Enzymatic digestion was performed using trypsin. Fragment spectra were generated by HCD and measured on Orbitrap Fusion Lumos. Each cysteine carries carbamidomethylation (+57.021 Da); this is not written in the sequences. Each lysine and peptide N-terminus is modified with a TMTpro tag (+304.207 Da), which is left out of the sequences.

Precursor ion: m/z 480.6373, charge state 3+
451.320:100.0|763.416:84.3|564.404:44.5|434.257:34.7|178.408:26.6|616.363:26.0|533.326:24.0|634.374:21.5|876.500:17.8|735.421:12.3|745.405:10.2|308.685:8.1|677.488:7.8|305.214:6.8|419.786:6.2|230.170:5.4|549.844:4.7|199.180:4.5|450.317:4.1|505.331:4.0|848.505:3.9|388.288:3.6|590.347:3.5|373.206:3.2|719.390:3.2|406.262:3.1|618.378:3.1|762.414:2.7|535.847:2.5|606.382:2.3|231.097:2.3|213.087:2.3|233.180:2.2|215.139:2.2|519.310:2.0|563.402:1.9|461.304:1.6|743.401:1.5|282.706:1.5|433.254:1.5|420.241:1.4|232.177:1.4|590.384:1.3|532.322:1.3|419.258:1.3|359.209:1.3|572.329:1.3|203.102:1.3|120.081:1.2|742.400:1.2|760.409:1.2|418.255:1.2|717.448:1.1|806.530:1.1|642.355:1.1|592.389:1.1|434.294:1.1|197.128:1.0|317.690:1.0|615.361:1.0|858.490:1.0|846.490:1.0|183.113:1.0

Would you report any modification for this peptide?
No, there is none to report.

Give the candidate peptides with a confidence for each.
* EVTELIK (98%)

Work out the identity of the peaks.
mz,ion
451.320,y1
564.404,y2
282.706,y2²⁺
677.488,y3
806.530,y4
434.257,b1
533.326,b2
634.374,b3
763.416,b4
876.500,b5
434.294,y1-NH3
616.363,b3-H2O
745.405,b4-H2O
858.490,b5-H2O
406.262,a1
505.331,a2
606.382,a3
735.421,a4
848.505,a5
203.102,int(TE-CO)
213.087,int(TE-H2O)
231.097,int(TE)
305.214,cleaved tag

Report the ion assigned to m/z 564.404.
Identity of m/z 564.404: y2 - the last 2 residues (IK), charge 1+.

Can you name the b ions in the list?
b1, b2, b3, b4 and b5.